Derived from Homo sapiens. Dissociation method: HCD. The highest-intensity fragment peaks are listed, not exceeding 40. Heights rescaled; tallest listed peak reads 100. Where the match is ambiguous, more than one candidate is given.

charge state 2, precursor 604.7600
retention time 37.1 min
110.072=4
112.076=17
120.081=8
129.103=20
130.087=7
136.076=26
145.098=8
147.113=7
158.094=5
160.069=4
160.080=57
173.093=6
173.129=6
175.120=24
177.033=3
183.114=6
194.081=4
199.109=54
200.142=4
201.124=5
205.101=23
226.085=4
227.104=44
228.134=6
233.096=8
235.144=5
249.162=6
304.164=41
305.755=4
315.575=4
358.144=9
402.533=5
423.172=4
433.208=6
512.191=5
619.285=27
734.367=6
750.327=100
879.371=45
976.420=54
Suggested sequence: MTPEMWEER, probability 99%
Modifications: none | Formula: C51H77N13O17S2 | Matched intensity: 65% | Measured neutral mass: 1207.505 Da | Residues the ladder does not order: M1-T2
Ion assignments:
y1-NH3	158.094
y1	175.120
int(TP)	199.109
a2	205.101
int(PE)	227.104
b2	233.096
y2	304.164
int(PEM)	358.144
y3	433.208
y4	619.285
y5	750.327
y6	879.371
y7	976.420